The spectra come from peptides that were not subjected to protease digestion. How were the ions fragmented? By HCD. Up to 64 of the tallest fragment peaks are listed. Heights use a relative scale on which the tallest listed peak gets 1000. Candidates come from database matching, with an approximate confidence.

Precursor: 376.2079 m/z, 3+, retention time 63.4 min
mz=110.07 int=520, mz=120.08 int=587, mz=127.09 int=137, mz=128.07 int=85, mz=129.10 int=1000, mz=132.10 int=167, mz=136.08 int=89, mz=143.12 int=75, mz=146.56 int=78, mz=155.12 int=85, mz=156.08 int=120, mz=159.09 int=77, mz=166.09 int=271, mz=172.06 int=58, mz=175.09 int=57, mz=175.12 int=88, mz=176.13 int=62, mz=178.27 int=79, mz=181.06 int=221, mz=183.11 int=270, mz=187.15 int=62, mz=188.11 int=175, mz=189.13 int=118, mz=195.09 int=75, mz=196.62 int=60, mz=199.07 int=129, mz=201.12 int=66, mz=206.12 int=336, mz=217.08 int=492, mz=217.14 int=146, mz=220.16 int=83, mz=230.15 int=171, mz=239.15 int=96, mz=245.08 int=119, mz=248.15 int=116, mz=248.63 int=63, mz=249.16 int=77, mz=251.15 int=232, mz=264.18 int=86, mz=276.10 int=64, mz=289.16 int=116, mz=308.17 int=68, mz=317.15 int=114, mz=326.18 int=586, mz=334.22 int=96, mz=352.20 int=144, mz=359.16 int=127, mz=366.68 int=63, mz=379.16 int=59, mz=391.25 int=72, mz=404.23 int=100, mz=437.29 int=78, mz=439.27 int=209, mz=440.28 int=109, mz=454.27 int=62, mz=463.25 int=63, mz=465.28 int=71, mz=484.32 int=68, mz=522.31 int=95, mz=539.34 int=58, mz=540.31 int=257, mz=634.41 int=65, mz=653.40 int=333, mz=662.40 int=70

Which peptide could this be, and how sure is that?
DETKLTLHGL (near certain)

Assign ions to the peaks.
y3 326.18 | immonium H 110.07 | a2 217.08 | y6 653.40 | y5 540.31 | y4 439.27 | y1 132.10 | int TLH 352.20 | b2 245.08 | y2 189.13 | y5-H2O 522.31 | y7++ 391.25 | int LTLH 465.28 | y3-H2O 308.17

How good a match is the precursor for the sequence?
Using the theoretical m/z of 376.2083, one obtains an error of -1.0 ppm.